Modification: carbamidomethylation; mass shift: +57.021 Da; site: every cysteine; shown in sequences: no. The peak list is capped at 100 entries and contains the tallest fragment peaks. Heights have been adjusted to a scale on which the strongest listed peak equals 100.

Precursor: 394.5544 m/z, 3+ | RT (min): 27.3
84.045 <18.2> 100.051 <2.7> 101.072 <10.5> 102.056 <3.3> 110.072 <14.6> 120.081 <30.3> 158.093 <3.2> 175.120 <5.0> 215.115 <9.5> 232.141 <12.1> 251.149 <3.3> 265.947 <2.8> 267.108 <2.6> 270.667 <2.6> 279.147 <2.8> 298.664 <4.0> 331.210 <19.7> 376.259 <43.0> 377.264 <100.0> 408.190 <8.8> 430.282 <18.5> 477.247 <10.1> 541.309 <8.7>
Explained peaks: {"y1": 175.120, "y2": 232.141, "y3": 331.210, "y4": 430.282, "b4": 477.247, "y1-NH3": 158.093, "y2-NH3": 215.115, "y5-NH3": 541.309, "E-H2O immonium": 84.045, "Q immonium": 101.072, "E immonium": 102.056, "H immonium": 110.072, "F immonium": 120.081}
Best match: PIHEFQVVGR
Chance of being right: 99%
Theoretical neutral mass: 1180.6353 Da
Error: +5.1 ppm
Share of listed intensity explained: 49%
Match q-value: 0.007
From protein: Large ribosomal subunit protein eL20 (rpl18a, Q54MK8)
Protein positions: 2-11
Order not fixed by the main ion series: P1-E4, F5-Q6

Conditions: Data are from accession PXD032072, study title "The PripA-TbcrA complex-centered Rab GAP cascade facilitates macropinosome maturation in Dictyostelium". The analysed material came from Dictyostelium discoideum. The digest was prepared with trypsin. MS/MS on Q Exactive, fragmentation by HCD.